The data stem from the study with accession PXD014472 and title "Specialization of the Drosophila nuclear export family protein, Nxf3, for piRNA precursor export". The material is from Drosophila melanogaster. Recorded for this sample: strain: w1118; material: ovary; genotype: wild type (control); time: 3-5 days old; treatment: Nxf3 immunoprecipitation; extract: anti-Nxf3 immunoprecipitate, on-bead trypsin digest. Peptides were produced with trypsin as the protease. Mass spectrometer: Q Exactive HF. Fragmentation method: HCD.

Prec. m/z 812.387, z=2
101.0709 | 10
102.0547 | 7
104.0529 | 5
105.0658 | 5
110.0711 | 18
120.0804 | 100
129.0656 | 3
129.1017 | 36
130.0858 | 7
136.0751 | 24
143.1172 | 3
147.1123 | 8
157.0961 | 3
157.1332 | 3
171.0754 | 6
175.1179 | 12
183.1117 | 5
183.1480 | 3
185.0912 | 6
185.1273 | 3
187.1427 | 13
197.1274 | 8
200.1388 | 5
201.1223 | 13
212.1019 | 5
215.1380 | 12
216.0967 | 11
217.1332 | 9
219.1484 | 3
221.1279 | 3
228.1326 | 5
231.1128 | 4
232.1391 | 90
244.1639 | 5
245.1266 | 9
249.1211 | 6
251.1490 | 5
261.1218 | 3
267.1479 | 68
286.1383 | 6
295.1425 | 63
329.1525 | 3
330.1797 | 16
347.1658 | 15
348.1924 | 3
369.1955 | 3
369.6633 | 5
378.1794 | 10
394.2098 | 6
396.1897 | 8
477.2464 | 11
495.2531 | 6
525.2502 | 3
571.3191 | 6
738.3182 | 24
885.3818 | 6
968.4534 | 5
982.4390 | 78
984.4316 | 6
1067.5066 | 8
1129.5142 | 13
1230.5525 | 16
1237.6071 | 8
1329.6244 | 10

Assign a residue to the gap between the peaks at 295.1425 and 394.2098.
Gap: 99.0673 | Match: valine (V) | Residue mass: 99.0684

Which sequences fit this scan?
1. FFVTFPFPYMN(deam)GR, probability 99%

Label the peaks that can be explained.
{"imm(F)": 120.0804, "y2": 232.1391, "y8": 982.4390, "a2": 267.1479, "b2": 295.1425, "y6": 738.3182, "imm(Y)": 136.0751, "y10": 1230.5525, "internal-FVT-H2O": 330.1797, "y3": 347.1658, "y9": 1129.5142, "internal-VT": 201.1223, "y1": 175.1179, "b4-H2O": 477.2464, "y11": 1329.6244, "internal-FP": 245.1266, "internal-FP-CO": 217.1332, "b3": 394.2098, "internal-TF": 249.1211, "b4": 495.2531, "y7": 885.3818, "internal-VT-H2O": 183.1117, "y6++": 369.6633, "imm(M)": 104.0529, "internal-TF-H2O": 231.1128, "internal-TF-CO": 221.1279, "y3-H2O": 329.1525, "internal-PY": 261.1218, "internal-FVT": 348.1924}

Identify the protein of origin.
leucine--tRNA ligase (LeuRS, Q8MRF8), residues 48 to 60 (not unique: other genes encoding it, 1).

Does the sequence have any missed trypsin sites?
Count: 0.

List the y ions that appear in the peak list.
y1, y2, y3, y6, y7, y8, y9, y10 and y11.